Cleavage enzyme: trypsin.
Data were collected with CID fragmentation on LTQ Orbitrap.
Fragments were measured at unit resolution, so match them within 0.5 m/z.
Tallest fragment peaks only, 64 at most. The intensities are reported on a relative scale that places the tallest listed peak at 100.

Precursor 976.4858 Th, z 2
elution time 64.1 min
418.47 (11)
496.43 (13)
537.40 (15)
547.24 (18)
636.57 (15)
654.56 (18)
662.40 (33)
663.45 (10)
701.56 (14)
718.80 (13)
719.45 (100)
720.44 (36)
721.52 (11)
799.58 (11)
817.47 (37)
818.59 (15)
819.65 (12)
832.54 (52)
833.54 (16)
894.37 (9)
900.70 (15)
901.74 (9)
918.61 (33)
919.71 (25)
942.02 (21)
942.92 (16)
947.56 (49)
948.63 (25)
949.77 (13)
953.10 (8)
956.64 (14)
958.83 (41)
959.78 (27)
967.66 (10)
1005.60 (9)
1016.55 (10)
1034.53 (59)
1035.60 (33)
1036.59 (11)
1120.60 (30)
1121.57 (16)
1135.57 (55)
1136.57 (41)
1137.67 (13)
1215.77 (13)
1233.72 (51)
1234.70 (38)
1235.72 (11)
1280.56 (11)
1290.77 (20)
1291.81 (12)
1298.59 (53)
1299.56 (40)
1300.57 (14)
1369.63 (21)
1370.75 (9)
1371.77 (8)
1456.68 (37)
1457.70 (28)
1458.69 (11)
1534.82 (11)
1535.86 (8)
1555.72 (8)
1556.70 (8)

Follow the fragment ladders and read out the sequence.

The precursor at m/z 976.4858, charge 2+, has a neutral mass of 1950.957 Da.

y-ion series, C-terminus onward, starting at 19.018 (water plus a proton):
y ion 547.24: +528.22 = a gap (residues unknown)
y ion 662.40: +115.16 = D
y ion 719.45: +57.05 = G
y ion 832.54: +113.09 = L/I
y ion 947.56: +115.02 = D
y ion 1034.53: +86.97 = S
y ion 1135.57: +101.04 = T
y ion 1298.59: +163.02 = Y
y ion 1369.63: +71.04 = A
y ion 1456.68: +87.05 = S
y ion 1555.72: +99.04 = V
How far from the last y ion to MH+? 396.24 = a gap (residues unknown)

From a start of one proton (1.007), the b ions read from the N-terminal end:
b ion 496.43: +495.42 = a gap (residues unknown)
b ion 654.56: +158.13 = maybe A + S, or G + T; order not shown
b ion 817.47: +162.91 = Y
b ion 918.61: +101.14 = T
b ion 1005.60: +86.99 = S
b ion 1120.60: +115.00 = D
b ion 1233.72: +113.12 = L/I
b ion 1290.77: +57.05 = G
b ion 1534.82: +244.05 = maybe D + E, or F + P, or L/I + M, or M(+15.99) + P; order not shown
Whole peptide (MH+, less water) minus the last b ion: 399.13 = a gap (residues unknown)

b 1534.82 plus y 547.24 differs from the neutral mass plus two protons by 129.09 = E

That gives <396.24>VSAYTSDLGDE<399.13>; these steps do not settle the rest. Mass does not tell L from I, so L stands for either.

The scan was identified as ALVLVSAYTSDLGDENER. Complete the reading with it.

ALVL weighs 396.274, for the gap of 396.24.
NER weighs 399.187, for the gap of 399.13.
Total: 1950.953 Da calculated, 1950.957 Da from the precursor.

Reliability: confident, 99%
Peak assignments: b5 (496.43); y4 (547.24); b7-H2O (636.57); b7 (654.56); y5 (662.40); y5 iso1 (663.45); y6 (719.45); y6 iso1 (720.44); b8-H2O (799.58); b8 (817.47); b8 iso1 (818.59); y7 (832.54); y7 iso1 (833.54); b9 (918.61); y8 (947.56); y8 iso1 (948.63); parent-H2O^2+ (967.66); b10 (1005.60); y9 (1034.53); y9 iso1 (1035.60); b11 (1120.60); b11 iso1 (1121.57); y10 (1135.57); y10 iso1 (1136.57); b12-H2O (1215.77); b12 (1233.72); b12 iso1 (1234.70); b13 (1290.77); b13 iso1 (1291.81); y11 (1298.59); y11 iso1 (1299.56); y12 (1369.63); y12 iso1 (1370.75); y13 (1456.68); y13 iso1 (1457.70); b15 (1534.82); b15 iso1 (1535.86); y14 (1555.72); y14 iso1 (1556.70)